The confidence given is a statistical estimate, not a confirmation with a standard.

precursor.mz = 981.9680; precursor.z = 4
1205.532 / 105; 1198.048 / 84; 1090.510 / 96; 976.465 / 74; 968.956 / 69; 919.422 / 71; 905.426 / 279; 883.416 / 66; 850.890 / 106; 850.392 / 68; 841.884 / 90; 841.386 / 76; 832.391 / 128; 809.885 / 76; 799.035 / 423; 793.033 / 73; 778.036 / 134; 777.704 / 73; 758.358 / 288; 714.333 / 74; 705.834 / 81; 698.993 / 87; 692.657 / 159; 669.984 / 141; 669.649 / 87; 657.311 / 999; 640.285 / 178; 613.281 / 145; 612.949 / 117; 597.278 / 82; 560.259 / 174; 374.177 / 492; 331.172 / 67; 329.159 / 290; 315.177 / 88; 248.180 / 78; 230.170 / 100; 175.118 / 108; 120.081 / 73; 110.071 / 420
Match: [TMT6plex]-M[Oxidation]SFASNLNHYGMTHVASVSDVLLDNAFTPPC[Carbamidomethyl]QR, 90%
Modified residues: a TMT 6/10/11-plex tag on the N-terminus, oxidation on M1 and carbamidomethylation on C31
Formula: C167[13C]4H263N46[15N]O53S3
Calculated monoisotopic mass: 3923.8596 Da
Error: -4.3 ppm
Matched intensity: 73%
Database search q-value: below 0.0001
Neutral mass: 3923.843 Da
Order not fixed by the main ion series: M1-N6, L7-Y10, G11-T13, V15-A16, S17-D20, V21-L23, P30-Q32
Ions assigned: y1 = 175.118 | y4 = 560.259 | y5 = 657.311 | y5(2+) = 329.159 | y6 = 758.358 | y7 = 905.426 | y8 = 976.465 | y9 = 1090.510 | y10 = 1205.532 | b6 = 883.416 | b10(2+) = 705.834 | b13(2+) = 850.392 | b14(3+) = 612.949 | b16(3+) = 669.649 | b20(2+) = 1198.048 | b20(3+) = 799.035 | y5-NH3 = 640.285 | b13-H2O(2+) = 841.386 | immonium H = 110.071 | immonium F = 120.081 | intact tag = 230.170 | b14(3+)+i = 613.281 | b16(3+)+i = 669.984 | b13-H2O(2+)+i = 841.884 | b13(2+)+i = 850.890

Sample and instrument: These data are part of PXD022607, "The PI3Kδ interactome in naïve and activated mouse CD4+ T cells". Taxon: Mus musculus. The digest was prepared with trypsin. The peptide ions were fragmented by HCD; the mass spectrometer was Q Exactive Plus.